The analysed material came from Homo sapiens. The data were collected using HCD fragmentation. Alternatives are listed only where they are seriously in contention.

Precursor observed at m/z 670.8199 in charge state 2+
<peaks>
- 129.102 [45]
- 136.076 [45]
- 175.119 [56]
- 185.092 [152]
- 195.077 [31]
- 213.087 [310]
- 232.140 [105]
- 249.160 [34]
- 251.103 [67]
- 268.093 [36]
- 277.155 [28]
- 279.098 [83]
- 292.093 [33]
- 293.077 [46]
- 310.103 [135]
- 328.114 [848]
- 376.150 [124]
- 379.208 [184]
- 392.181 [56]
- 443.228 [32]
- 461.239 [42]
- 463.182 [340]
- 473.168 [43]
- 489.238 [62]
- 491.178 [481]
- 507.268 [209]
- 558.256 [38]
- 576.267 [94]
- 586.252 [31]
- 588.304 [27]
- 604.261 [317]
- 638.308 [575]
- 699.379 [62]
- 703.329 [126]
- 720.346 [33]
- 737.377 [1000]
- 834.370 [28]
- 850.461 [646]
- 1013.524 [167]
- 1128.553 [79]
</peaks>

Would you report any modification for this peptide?
No, none.

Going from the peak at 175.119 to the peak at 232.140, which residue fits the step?
The match is glycine (G): gap 57.021, residue mass 57.021.

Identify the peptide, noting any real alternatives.
DPDYIVMQFGR
How sure: 0.99

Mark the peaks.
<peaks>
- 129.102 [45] ?
- 136.076 [45] imm Y
- 175.119 [56] y1
- 185.092 [152] a2
- 195.077 [31] b2-H2O
- 213.087 [310] b2
- 232.140 [105] y2
- 249.160 [34] int YI-CO
- 251.103 [67] int DY-CO
- 268.093 [36] ?
- 277.155 [28] int YI
- 279.098 [83] int DY
- 292.093 [33] ?
- 293.077 [46] ?
- 310.103 [135] b3-H2O
- 328.114 [848] b3
- 376.150 [124] int PDY
- 379.208 [184] y3
- 392.181 [56] int DYI
- 443.228 [32] ?
- 461.239 [42] ?
- 463.182 [340] a4
- 473.168 [43] b4-H2O
- 489.238 [62] int PDYI
- 491.178 [481] b4
- 507.268 [209] y4
- 558.256 [38] ?
- 576.267 [94] a5
- 586.252 [31] b5-H2O
- 588.304 [27] int PDYIV
- 604.261 [317] b5
- 638.308 [575] y5
- 699.379 [62] ?
- 703.329 [126] b6
- 720.346 [33] y6-NH3
- 737.377 [1000] y6
- 834.370 [28] b7
- 850.461 [646] y7
- 1013.524 [167] y8
- 1128.553 [79] y9
</peaks>

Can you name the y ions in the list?
y1, y2, y3, y4, y5, y6, y7, y8 and y9.

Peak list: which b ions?
b2, b3, b4, b5, b6 and b7.

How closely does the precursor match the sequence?
Calculated m/z: 670.8188; error: +1.6 ppm.

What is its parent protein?
Tubby-related protein 3 (TULP3, O75386), residues 398 to 408 (other genes whose proteins hold it: 1).